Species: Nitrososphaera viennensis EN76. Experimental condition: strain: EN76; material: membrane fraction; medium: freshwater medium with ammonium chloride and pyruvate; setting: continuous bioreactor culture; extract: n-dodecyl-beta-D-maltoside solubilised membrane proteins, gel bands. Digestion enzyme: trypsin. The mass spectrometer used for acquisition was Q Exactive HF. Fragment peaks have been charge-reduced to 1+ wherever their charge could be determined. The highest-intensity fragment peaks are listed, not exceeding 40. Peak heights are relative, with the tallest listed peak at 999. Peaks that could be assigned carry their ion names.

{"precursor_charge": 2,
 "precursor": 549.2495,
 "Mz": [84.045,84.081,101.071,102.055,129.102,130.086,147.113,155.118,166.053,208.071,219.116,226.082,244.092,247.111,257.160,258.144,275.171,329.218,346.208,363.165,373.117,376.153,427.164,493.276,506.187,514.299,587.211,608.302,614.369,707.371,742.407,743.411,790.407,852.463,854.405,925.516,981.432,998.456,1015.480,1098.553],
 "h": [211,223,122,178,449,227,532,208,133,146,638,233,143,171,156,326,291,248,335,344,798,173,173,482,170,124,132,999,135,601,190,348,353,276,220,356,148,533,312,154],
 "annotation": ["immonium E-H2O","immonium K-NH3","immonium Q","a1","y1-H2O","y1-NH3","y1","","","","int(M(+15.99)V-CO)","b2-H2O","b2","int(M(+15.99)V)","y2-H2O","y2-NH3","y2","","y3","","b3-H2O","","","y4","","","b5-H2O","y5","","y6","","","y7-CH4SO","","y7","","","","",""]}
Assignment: ENM(+15.99)VDFAQK
Certainty: 99%
Alternatives: none close
Modified residues: oxidation on M3
Mass error: -1.3 ppm
Explained intensity: 65%
Bond coverage: 7 of 8